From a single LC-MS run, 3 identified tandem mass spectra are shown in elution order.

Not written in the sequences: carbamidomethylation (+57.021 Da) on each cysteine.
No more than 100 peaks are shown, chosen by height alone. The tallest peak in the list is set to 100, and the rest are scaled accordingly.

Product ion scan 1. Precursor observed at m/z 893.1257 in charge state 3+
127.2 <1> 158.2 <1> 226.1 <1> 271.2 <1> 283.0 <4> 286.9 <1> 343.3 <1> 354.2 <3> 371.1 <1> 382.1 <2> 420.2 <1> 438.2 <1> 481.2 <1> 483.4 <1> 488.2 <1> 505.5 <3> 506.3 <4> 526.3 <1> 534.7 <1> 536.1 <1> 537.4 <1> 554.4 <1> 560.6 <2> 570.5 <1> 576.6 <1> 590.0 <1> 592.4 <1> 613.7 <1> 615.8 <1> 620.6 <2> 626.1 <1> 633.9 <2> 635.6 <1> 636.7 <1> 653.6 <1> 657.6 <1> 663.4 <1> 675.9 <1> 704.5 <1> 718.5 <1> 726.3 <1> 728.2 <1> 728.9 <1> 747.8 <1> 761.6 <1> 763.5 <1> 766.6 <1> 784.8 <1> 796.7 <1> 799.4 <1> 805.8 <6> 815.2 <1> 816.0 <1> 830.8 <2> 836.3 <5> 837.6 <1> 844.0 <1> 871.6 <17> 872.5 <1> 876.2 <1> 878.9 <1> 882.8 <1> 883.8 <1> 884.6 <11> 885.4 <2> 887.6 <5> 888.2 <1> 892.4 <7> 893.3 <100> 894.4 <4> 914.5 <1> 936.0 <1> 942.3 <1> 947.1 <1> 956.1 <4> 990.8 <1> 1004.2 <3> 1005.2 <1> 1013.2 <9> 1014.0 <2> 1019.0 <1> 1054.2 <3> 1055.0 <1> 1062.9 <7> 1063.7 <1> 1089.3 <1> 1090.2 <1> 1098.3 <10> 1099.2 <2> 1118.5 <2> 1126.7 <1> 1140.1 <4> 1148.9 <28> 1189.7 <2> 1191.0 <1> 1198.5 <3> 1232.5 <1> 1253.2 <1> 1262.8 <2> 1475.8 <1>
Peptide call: GPQVTAVNSVDTSTAEAAPPRREAPR, probability 90%
Ions assigned: b(3) at 283.0 | y(3) at 343.3 | a(4) at 354.2 | b(4) at 382.1 | b(5) at 483.4 | b(6) at 554.4 | y(15)^2 at 805.8 | precursor-H2O^3 at 887.6 | y(18)^2 at 956.1 | y(19)-H2O^2 at 1004.2 | y(19)^2 at 1013.2 | y(20)^2 at 1062.9 | y(21)^2 at 1098.3 | y(22)^2 at 1148.9 | y(23)^2 at 1198.5

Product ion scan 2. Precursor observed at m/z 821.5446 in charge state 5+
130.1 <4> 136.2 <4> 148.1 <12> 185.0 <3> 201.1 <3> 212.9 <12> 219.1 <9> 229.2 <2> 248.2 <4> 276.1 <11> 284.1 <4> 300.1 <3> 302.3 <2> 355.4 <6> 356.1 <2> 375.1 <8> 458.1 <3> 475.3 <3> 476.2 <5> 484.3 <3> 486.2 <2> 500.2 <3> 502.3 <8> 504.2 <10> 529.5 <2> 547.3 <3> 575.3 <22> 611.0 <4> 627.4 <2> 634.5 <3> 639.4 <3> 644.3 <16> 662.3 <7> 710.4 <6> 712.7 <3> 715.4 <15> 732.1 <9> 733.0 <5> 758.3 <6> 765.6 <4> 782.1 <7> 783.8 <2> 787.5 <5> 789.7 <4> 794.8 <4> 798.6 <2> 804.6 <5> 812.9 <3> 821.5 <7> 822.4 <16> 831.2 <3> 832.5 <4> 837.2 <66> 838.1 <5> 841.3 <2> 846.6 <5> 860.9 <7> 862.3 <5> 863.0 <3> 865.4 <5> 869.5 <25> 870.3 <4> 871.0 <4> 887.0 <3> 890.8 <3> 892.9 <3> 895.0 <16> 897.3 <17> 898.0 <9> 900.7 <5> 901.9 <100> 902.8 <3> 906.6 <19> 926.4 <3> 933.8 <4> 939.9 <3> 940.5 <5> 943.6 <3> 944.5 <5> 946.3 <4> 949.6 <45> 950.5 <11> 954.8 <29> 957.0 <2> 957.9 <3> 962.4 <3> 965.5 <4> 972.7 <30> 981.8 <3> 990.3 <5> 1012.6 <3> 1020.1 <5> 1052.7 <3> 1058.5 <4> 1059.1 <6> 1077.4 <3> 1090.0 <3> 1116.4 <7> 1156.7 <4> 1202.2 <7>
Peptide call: RGDFYAAGTPRPASDETREDEADAHEPDDGDEEPDAAE, probability 90%
Ions assigned: Imm-Y at 136.2 | y(1) at 148.1 | y(2) at 219.1 | b(4) at 476.2 | y(5)-H2O at 484.3 | y(5) at 502.3 | b(5) at 639.4 | b(6) at 710.4 | b(20)^3 at 732.1 | b(23)^3 at 837.2 | b(17)^2 at 897.3

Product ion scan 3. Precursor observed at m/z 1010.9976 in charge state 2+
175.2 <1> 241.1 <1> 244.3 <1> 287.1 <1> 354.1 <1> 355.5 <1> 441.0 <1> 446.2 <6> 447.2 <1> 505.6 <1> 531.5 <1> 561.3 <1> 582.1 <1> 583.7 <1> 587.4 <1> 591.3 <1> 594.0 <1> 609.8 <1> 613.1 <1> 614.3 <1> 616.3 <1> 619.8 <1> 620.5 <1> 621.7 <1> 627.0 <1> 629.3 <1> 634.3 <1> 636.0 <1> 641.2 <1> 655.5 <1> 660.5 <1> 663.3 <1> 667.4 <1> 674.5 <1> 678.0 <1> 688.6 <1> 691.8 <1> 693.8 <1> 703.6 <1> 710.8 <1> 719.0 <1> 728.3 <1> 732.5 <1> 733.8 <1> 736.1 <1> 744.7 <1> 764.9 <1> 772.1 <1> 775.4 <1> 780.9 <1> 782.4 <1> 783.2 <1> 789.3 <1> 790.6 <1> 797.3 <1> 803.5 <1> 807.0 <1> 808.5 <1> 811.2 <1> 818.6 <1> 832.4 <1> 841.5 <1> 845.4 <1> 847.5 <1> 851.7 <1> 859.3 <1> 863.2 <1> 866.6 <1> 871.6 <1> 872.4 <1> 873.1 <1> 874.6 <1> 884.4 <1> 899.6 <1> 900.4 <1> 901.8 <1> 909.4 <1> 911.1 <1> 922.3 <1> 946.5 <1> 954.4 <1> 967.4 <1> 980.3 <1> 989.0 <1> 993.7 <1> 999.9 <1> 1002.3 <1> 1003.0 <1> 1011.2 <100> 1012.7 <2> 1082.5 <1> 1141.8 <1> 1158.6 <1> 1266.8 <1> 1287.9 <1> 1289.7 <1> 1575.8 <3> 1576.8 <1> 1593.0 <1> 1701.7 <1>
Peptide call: YREVMGATNPAQAADGTIR, probability 90%
Ions assigned: y(1) at 175.2 | y(4) at 446.2 | y(4) M+1 at 447.2 | y(5) at 561.3 | y(7) at 703.6 | b(7)-H2O at 789.3 | y(17)^2 at 851.7 | y(9)-H2O at 884.4 | precursor-H2O^2 at 1002.3 | b(15) at 1575.8 | b(15) M+1 at 1576.8 | y(17) at 1701.7

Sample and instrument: The sample under study is from Methylorubrum extorquens PA1. Protease used: trypsin. Instrument and fragmentation method: Orbitrap Fusion, HCD. Fragment m/z values are accurate only to about 0.5.